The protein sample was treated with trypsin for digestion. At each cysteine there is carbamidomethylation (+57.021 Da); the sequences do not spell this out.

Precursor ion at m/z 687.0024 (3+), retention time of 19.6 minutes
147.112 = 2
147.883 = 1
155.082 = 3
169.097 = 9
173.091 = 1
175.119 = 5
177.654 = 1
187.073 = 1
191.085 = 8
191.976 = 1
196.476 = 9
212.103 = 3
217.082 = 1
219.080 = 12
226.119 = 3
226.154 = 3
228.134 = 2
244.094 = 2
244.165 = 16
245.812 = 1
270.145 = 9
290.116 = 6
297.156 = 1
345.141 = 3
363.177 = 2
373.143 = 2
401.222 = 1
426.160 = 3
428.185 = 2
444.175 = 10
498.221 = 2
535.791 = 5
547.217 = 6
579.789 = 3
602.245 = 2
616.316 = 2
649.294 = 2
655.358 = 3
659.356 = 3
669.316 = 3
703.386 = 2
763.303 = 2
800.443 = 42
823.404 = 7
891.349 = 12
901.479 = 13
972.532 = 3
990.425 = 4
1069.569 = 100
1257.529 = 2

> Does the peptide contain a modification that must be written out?
Yes, the peptide has oxidation on M1.

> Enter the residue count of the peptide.
A total of 21 residues.

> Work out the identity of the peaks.
y1	175.12
y7	703.39
y8	800.44
y9	901.48
y10	972.53
y11	1069.57
b2	219.08
b3	290.12
b6	547.22
b8	763.30
b9	891.35
b10	990.43
b2-CH4SO	155.08
b3-CH4SO	226.12
b4-CH4SO	297.16
a2	191.09
internal-PA	169.10
internal-AT	173.09
internal-GE	187.07
internal-TD	217.08
internal-QV	228.13
internal-DQ	244.09
internal-PAT	270.15
internal-TDQ	345.14

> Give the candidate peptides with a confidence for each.
#1 M(+15.99)AAAGETDQVPATPSAANGKR	confident

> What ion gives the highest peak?
m/z 1069.569 is labelled y11, which refers to the last 11 residues (PATPSAANGKR), charge 1+.